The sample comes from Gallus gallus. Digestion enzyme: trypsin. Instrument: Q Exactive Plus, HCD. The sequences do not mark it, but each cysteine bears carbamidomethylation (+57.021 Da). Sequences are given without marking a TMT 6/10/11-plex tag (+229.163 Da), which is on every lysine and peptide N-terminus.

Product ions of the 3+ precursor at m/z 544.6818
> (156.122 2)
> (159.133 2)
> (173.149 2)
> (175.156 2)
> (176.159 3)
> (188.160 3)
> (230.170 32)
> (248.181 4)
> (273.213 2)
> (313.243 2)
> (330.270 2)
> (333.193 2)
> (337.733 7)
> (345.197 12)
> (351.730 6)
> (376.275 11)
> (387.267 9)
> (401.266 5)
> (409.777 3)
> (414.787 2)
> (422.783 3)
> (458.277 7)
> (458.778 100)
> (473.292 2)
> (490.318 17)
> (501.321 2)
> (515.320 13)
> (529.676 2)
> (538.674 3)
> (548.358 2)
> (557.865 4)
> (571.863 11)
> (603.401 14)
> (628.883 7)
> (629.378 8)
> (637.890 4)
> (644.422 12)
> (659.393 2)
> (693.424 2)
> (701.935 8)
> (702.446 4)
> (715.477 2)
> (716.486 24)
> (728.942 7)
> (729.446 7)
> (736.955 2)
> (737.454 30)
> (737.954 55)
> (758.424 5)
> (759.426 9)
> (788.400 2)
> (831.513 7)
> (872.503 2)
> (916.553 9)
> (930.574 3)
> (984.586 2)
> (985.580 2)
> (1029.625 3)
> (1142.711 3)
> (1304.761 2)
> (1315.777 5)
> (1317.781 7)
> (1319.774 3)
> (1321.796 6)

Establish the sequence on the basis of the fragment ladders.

The neutral mass of the precursor (m/z 544.6818, 3+) is 1631.024 Da.

The y series is read from the C-terminus and starts from water plus a proton (19.018):
y1 376.275: +357.257 = K(+229.16)
y2 490.318: +114.043 = N
y3 603.401: +113.083 = L/I
y4 716.486: +113.085 = L/I
y5 831.513: +115.027 = D
y6 930.574: +99.061 = V
What remains between the final y ion and the whole peptide (MH+)? 701.46 = a gap that fits D + K(+229.16), after taking off the terminal +229.16 (order open)

Series: b; read from: N-terminus; start: a proton (1.007):
b1 345.197: +344.190 = D with the terminal +229.16
b(n) 916.553: +571.356 = a stretch that the mass alone does not identify
b(n) 1029.625: +113.072 = L/I
b(n) 1142.711: +113.086 = L/I
Final b -> MH+ less water: 471.31 = a gap that fits K(+229.16) + N (order open)

From b 345.197, y 930.574 and the neutral mass: 357.27 = K(+229.16)

The matching peptide is DKVDILNK; 1631.023 Da is its calculated mass. Note that the steps do not separate L from I.

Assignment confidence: 0.99
Annotated peaks:
230.170 cleaved tag
345.197 b_1
351.730 b_2^2+
376.275 y_1
401.266 b_3^2+
458.778 b_4^2+
473.292 y_2-NH3
490.318 y_2
515.320 b_5^2+
538.674 precursor-H2O^3+
571.863 b_6^2+
603.401 y_3
628.883 b_7^2+
644.422 y_7^2+
716.486 y_4
831.513 y_5
916.553 b_4
930.574 y_6
1029.625 b_5
1142.711 b_6